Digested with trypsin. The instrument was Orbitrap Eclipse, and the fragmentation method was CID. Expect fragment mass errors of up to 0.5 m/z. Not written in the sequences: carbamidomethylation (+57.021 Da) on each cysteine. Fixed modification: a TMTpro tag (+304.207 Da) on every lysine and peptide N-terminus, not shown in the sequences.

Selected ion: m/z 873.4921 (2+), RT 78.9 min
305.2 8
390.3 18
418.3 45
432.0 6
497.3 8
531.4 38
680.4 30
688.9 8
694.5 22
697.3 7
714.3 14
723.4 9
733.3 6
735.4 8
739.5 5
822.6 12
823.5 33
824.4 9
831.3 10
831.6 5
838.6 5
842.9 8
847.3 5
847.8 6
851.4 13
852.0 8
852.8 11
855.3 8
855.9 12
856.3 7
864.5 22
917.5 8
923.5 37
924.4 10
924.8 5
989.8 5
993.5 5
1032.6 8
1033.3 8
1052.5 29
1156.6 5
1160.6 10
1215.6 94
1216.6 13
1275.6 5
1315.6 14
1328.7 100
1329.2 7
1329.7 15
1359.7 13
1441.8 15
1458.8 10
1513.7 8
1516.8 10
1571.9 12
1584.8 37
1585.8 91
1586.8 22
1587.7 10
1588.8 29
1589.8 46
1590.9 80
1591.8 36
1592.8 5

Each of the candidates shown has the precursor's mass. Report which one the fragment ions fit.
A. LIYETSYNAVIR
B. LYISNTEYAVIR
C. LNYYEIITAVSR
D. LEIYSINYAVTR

Option A.

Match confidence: 99%
Labelled peaks: y11 at 1328.7, y10 at 1215.6, b1 at 418.3, b2 at 531.4, y8 at 923.5, b4 at 823.5, y9 at 1052.5, b3 at 694.5, precursor-H2O++ at 864.5, a1 at 390.3, b10-NH3 at 1441.8, y10 M+1 at 1216.6, b9 at 1359.7, y7 at 822.6, b11 at 1571.9, y8 M+1 at 924.4, b10 at 1458.8, b4 M+1 at 824.4, y6 at 735.4, b6-H2O at 993.5, b7-H2O at 1156.6